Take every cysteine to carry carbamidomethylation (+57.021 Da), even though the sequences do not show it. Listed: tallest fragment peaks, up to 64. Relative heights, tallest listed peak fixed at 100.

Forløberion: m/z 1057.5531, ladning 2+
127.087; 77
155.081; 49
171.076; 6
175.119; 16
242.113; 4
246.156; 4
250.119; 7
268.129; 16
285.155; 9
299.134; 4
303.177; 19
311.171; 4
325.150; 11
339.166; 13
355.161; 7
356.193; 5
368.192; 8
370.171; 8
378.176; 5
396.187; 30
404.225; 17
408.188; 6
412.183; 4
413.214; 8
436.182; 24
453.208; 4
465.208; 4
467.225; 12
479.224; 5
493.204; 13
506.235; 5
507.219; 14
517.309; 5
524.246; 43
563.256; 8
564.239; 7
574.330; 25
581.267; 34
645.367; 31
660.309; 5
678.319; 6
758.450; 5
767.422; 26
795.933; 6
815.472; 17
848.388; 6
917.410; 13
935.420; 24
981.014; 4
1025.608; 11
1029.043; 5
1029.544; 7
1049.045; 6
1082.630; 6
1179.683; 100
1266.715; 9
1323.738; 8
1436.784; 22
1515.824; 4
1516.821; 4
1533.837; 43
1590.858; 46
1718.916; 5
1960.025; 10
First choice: GPP(+15.99)GAQGPP(+15.99)GSPGPLGIAGLTGAR
Posterior probability: 85%
Elemental formula: C91H148N28O30
Calculated mass: 2113.0916 Da
Backbone bonds with an ion: 22 of 23
Source protein: Collagen alpha-1(III) chain (Col3a1, P08121)
Residues: 932-955
Residues the ladder does not order: P14-L15
Fragment annotation: a2 (127.087), b2 (155.081), internal P(+15.99)G (171.076), y1 (175.119), internal P(+15.99)GA (242.113), y2 (246.156), b3-H2O (250.119), b3 (268.129), internal GSPG (299.134), y3 (303.177), b4 (325.150), internal PP(+15.99)GA (339.166), internal PP(+15.99)GS (355.161), a5 (368.192), internal P(+15.99)GAQ (370.171), b5-H2O (378.176), b5 (396.187), y4 (404.225), internal P(+15.99)GSPG (412.183), internal PP(+15.99)GAQ (467.225), b6-H2O (506.235), b6-NH3 (507.219), y5 (517.309), b6 (524.246), b7-H2O (563.256), b7-NH3 (564.239), y6 (574.330), b7 (581.267), y7 (645.367), b8-H2O (660.309), b8 (678.319), y8 (758.450), y17++ (767.422), y18++ (795.933), y9 (815.472), b10 (848.388), b11-H2O (917.410), b11 (935.420), y11 (1025.608), y23++ (1029.043), y23++ M+1 (1029.544), parent-NH3++ (1049.045), y12 (1082.630), y13 (1179.683), y14 (1266.715), y15 (1323.738), y16 (1436.784), y17-H2O (1515.824), y17-NH3 (1516.821), y17 (1533.837), y18 (1590.858), y19 (1718.916), y22 (1960.025)

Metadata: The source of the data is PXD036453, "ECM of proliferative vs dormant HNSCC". Organisms in this study: Homo sapiens and Mus musculus. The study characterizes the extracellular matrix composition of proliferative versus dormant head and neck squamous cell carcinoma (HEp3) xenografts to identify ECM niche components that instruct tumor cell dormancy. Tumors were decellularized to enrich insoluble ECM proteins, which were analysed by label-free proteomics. Tumors mechanically disrupted, decellularized by sequential buffer extraction (CNCS kit) to enrich insoluble ECM; reduced (DTT), alkylated, PNGaseF-deglycosylated, Lys-C/trypsin digested, desalted; label-free LC-MS/MS on Orbitrap. Conditions of this sample: strain: HEp3; material: tumor xenograft; health: head and neck squamous cell carcinoma; tumor state: proliferative; extract: decellularized ECM-enriched insoluble fraction. Digestion protease: trypsin. MS instrument: LTQ Orbitrap Velos.